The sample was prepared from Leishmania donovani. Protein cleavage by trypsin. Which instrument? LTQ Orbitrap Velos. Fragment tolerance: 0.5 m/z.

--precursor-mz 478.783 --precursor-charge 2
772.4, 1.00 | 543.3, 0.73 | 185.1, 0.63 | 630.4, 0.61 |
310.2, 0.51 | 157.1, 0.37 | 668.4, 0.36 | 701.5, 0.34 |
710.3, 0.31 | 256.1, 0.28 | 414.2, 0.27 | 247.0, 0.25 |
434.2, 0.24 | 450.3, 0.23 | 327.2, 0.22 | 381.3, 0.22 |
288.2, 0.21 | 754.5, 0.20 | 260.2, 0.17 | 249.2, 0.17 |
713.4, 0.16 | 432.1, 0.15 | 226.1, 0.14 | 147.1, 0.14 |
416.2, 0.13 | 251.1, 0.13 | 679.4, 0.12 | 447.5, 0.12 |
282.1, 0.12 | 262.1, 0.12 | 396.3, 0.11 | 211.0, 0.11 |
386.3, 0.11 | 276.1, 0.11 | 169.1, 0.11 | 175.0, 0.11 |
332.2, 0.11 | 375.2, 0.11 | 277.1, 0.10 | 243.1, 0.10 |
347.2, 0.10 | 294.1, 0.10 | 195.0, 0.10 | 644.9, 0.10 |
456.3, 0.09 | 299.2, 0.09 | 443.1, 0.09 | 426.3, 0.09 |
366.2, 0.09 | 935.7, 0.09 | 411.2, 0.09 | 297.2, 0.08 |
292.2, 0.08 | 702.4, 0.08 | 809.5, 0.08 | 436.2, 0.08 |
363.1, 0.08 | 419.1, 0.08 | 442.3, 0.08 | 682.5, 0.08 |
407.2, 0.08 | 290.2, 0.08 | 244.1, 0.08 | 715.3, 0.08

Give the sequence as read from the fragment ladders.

The neutral mass of the precursor (m/z 478.783, 2+) is 955.551 Da.

Start at 19.018 (water plus a proton) and follow the y series from the C-terminus:
y1 175.0: +156.0 = R
y2 262.1: +87.1 = S
y3 375.2: +113.1 = L/I
y5 543.3: +168.1 = tentatively A + P, order unknown
y6 630.4: +87.1 = S
y7 701.5: +71.1 = A
y8 772.4: +70.9 = A
The gap from the last y ion to the whole peptide (MH+) is 184.2, which corresponds to tentatively A + L/I, or P + S, order unknown

b ladder from the N-terminus, baseline proton = 1.007:
b2 185.1: +184.1 = tentatively A + L/I, or P + S, order unknown
b3 256.1: +71.0 = A
b4 327.2: +71.1 = A
b5 414.2: +87.0 = S

These steps get as far as (184.1 Da)AAS(168.1 Da)LSR, leaving the gaps open. L = Leu or Ile.

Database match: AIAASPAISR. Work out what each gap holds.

184.1 Da is AI, whose residues add up to 184.121.
168.1 Da is PA, whose residues add up to 168.090.
Total: 955.545 Da calculated, 955.551 Da from the precursor.

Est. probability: 99%
Assigned peaks: a2 = 157.1; y1 = 175.0; b2 = 185.1; b3 = 256.1; y2 = 262.1; a4 = 299.2; b4 = 327.2; y3 = 375.2; b5-H2O = 396.3; b5 = 414.2; y5 = 543.3; y6 = 630.4; y7 = 701.5; y7 isotope = 702.4; y8 = 772.4